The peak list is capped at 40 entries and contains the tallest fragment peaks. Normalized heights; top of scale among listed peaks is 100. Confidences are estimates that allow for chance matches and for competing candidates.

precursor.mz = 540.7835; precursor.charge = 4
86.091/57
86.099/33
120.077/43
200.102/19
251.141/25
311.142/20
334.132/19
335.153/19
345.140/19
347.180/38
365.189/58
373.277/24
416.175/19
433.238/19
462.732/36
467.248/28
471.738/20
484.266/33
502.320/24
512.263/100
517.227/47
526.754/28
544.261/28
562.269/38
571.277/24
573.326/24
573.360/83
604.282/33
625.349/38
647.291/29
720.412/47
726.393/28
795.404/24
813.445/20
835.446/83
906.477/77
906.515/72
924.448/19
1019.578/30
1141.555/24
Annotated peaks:
373.277: y3 +LIK
502.320: y4 +E
573.360: y5 +A
720.412: y6 +F
835.446: y7 +D
906.477: y8 +A
1019.578: y9 +L
365.189: b3 +HLN
512.263: b4 +F
625.349: b5 +L
726.393: b6 +T
471.738: b8 2+ +SE
1141.555: b10 +QA
571.277: b10 2+
347.180: b3-H2O
795.404: b7-H2O
924.448: b8-H2O
462.732: b8-H2O 2+
526.754: b9-H2O 2+
562.269: b10-H2O 2+
484.266: a4
200.102: internal QA
345.140: internal SEQ
416.175: internal SEQA
86.099: imm. L/I
120.077: imm. F
Peptide candidates: {"HLNFLTSEQALADFAELIK": "near certain, 99%"}
Elemental formula: C99H154N24O30; Monoisotopic mass: 2159.1263 Da; Precursor error: -9.9 ppm; Matched intensity: 70%; Cleavages seen: 12 of 18; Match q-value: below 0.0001; From protein: Lysosomal Pro-X carboxypeptidase (PRCP, P42785); Location: 141-159; Measured neutral mass: 2159.105 Da

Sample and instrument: The sample was obtained from Homo sapiens. Enzyme: trypsin. Spectrometer: TripleTOF 5600.